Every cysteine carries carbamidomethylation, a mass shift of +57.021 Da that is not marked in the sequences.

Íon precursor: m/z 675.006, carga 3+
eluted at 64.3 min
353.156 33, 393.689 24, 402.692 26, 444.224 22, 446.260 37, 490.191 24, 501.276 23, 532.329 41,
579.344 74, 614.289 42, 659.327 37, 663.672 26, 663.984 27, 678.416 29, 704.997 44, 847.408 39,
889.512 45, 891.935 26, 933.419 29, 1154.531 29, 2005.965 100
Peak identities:
579.344  y5
678.416  y6
889.512  y8
444.224  b3
353.156  b5++
402.692  b6++
933.419  b7
393.689  b6-H2O++
Call: KWECTVESNPNVATFIK
Estimated probability: 90%
Calculated mass: 2021.9881 Da
Explained intensity: 36%
Backbone bonds with an ion: 7 of 16
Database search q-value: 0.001

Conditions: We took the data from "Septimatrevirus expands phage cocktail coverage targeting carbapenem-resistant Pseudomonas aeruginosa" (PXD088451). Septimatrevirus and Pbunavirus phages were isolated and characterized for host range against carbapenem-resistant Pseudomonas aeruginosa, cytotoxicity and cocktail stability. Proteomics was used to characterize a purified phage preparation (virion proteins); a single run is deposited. Proteins were proteolysed with trypsin. The instrument in this experiment was timsTOF HT.